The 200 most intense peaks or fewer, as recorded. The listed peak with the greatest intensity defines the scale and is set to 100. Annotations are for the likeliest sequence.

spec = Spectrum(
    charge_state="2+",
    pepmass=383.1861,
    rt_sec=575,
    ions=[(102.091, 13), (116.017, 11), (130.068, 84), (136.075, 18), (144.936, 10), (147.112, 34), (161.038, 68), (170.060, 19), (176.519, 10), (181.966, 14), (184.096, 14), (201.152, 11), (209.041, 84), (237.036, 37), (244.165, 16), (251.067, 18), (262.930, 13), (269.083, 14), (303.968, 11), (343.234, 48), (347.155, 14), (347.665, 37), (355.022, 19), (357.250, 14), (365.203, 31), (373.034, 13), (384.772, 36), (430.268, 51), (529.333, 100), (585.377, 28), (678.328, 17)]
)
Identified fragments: y5+ at 529.333 | a2+ at 209.041 | y4+ at 430.268 | y3+ at 343.234 | b2+ at 237.036 | y1+ at 147.112 | y6+ at 678.328
Proposed sequence: SC(mmts)VSPVK
ID confidence: 0.99
Modified residues: methylthio (MMTS) blocking on C2 | Calculated monoisotopic mass: 764.3561 Da | Precursor error: +2.0 ppm | Backbone bonds with an ion: 5 of 6 | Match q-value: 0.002 | From protein: Antileukoproteinase (SLPI, P03973) | Protein positions: 125-131 | Species: Homo sapiens | Precursor neutral mass: 764.358 Da | Order not fixed by the main ion series: P5-V6

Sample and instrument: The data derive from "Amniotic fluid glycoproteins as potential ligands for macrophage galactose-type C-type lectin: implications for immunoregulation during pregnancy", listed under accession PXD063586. The origin of the sample is Homo sapiens. Proteins were proteolysed with trypsin. Spectra were acquired on Orbitrap Exploris 480.